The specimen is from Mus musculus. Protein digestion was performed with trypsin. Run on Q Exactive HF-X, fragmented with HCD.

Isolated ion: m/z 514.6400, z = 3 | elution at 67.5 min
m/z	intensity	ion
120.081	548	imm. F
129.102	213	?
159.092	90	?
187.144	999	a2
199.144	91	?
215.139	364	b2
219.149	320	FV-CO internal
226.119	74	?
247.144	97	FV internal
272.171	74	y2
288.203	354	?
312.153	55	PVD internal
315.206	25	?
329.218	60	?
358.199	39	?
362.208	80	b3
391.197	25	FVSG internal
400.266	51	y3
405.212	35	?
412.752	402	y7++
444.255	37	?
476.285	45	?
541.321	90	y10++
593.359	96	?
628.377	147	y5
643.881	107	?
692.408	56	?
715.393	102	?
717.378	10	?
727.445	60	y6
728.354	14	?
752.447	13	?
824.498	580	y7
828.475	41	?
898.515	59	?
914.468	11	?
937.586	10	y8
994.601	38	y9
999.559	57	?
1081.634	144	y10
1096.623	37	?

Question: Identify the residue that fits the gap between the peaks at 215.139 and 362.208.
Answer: The residue mass of phenylalanine (F) is 147.068, which matches the gap of 147.069.

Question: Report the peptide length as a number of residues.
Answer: A total of 14 residues.

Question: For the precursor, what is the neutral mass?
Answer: The value is 1540.898 Da, the product of (m/z − 1.00728) and 3.

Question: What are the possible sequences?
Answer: TLFVSGLPVDIKPR (secure, 99%)

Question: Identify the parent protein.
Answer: RNA-binding protein with multiple splicing 2 (Rbpms2, Q8VC52), residues 26 to 39.